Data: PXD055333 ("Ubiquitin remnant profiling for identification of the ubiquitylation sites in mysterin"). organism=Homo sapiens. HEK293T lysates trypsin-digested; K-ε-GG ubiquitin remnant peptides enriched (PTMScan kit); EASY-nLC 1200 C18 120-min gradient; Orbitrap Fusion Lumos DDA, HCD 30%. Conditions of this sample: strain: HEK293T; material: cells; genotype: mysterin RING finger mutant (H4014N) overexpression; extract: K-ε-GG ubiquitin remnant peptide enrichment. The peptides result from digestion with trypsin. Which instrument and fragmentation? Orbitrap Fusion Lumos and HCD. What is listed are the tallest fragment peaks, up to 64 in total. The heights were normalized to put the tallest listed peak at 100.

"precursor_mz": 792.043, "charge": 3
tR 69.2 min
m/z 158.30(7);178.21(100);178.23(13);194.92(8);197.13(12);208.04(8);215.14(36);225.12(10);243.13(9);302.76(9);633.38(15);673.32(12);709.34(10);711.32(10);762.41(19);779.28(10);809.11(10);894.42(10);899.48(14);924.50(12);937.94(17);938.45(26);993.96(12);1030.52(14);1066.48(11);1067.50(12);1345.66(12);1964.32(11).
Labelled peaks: 633.38 is y5, 762.41 is y6 +E, 899.48 is y7 +H, 1030.52 is y8 +M, 1345.66 is y10 +WE, 673.32 is y10++, 894.42 is y13++ +K(gg)EA, 937.94 is y14++ +S, 1066.48 is y16++ +EQ, 243.13 is b2 +EI, 225.12 is b2-H2O, 215.14 is a2, 938.45 is y14++ isotope
Call: EIEQSK(gg)EAWEMHEFLTPR
Reliability: 90%
Calculated monoisotopic mass: 2373.1059 Da
Bond coverage: 8 of 17
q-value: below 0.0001
Protein: InaD-like protein (PATJ, Q8NI35)
Taxon: Homo sapiens
Observed mass: 2373.107 Da